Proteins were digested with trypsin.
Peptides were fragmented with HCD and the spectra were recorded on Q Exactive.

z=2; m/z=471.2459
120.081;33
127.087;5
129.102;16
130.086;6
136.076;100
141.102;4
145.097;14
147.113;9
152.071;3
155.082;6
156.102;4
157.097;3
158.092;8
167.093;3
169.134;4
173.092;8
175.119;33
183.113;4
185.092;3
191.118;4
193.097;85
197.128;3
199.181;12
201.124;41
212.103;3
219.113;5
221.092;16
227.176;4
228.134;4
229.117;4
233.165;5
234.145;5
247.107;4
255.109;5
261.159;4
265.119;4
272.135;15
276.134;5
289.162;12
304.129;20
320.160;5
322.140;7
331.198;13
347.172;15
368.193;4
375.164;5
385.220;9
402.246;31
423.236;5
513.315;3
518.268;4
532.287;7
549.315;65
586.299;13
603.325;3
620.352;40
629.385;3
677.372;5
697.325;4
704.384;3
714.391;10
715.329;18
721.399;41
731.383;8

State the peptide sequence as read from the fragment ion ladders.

The precursor, m/z 471.2459 with charge state 2+, has neutral mass 940.477 Da.

Reading the y ions from the C-terminus, with water plus a proton (19.018) as the start:
y1 175.119: +156.101 = R
y2 289.162: +114.043 = N
y3 402.246: +113.084 = L/I
y4 549.315: +147.069 = F
y5 620.352: +71.037 = A
y6 721.399: +101.047 = T
The gap from the last y ion to the whole peptide (MH+) is 220.09, which corresponds to a gap that fits G + Y (order open)

b series read N-terminus first; origin at a proton (1.007):
b2 221.092: +220.085 = a gap that fits G + Y (order open)
b3 322.140: +101.048 = T

Result: <220.085>TAFLNR, incomplete where a mass is shown. L = Leu or Ile.

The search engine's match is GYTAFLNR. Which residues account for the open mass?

Gap 220.085 -> GY (220.085)
The peptide's calculated mass is 940.477 Da.

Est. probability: 0.99
Explained peaks: 136.076 [immonium Y] | 193.097 [a2] | 549.315 [y4] | 721.399 [y6] | 620.352 [y5] | 120.081 [immonium F] | 175.119 [y1] | 402.246 [y3] | 304.129 [b3-H2O] | 221.092 [b2] | 272.135 [y2-NH3] | 145.097 [internal TA-CO] | 289.162 [y2] | 385.220 [y3-NH3] | 158.092 [y1-NH3] | 173.092 [internal TA] | 532.287 [y4-NH3] | 322.140 [b3] | 155.082 [internal TA-H2O] | 233.165 [internal FL-CO] | 320.160 [internal TAF] | 375.164 [b4-H2O] | 219.113 [internal AF] | 247.107 [internal YT-H2O] | 261.159 [internal FL] | 191.118 [internal AF-CO] | 265.119 [internal YT] | 228.134 [internal LN] | 603.325 [y5-NH3]